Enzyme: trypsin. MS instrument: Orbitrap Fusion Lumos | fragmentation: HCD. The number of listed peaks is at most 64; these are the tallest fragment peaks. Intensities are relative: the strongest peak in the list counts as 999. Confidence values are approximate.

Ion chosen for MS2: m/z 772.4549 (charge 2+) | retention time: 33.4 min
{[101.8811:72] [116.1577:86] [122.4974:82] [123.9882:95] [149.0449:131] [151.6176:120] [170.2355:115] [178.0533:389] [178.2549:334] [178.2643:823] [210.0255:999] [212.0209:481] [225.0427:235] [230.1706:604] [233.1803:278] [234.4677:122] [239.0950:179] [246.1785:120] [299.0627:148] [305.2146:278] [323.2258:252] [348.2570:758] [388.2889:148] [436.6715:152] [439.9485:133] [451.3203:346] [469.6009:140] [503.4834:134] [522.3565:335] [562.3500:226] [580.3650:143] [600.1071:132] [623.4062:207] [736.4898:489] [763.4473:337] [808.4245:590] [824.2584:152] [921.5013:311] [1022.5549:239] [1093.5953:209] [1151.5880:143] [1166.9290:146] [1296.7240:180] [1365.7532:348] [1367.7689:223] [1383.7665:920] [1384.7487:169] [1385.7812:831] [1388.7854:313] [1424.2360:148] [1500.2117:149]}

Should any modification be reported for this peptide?
Yes. To report: a TMTpro tag on K2 and a TMTpro tag on K8.

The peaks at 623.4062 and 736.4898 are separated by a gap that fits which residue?
The gap amounts to 113.0836; the matching residue is leucine or isoleucine (L/I) at residue mass 113.0841.

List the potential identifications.
EK[+304.2071]MDLTAK[+304.2071]
Probability: 0.98

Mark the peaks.
whole tag (305.21) | y1+ (451.32) | y2+ (522.36) | b2+ (562.35) | y3+ (623.41) | y4+ (736.49) | prec-H2O++ (763.45) | b4+ (808.42) | b5+ (921.50) | b6+ (1022.55) | b7+ (1093.60)

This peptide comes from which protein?
Malate dehydrogenase, cytoplasmic (Mdh1, P14152), residues 311 to 318.